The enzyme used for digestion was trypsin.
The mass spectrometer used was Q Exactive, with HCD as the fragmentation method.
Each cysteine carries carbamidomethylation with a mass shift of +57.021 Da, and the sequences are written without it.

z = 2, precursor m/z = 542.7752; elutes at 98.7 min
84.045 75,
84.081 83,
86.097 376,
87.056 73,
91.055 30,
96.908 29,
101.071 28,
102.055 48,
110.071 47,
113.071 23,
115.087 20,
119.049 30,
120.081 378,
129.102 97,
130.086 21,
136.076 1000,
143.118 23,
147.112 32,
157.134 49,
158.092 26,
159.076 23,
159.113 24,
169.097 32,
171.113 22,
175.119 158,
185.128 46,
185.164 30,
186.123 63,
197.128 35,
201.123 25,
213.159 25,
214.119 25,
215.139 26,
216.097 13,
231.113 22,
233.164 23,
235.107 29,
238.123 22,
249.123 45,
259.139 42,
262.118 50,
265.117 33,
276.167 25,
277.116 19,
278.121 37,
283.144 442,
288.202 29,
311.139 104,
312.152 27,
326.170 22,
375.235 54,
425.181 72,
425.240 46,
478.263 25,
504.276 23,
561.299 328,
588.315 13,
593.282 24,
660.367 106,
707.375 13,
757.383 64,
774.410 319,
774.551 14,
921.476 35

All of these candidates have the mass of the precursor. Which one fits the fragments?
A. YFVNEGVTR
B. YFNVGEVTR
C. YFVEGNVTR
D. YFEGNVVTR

Answer: B

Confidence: 99%
Fragment assignments:
imm(E-H2O)	84.045
imm(N)	87.056
imm(E)	102.055
imm(F)	120.081
imm(Y)	136.076
y1-NH3	158.092
y1	175.119
int NV-CO	186.123
int VT	201.123
int NV	214.119
y2-NH3	259.139
int FN	262.118
y2	276.167
a2	283.144
b2	311.139
y3	375.235
b3	425.181
y4	504.276
y5	561.299
y6	660.367
y7-NH3	757.383
y7	774.410
y8	921.476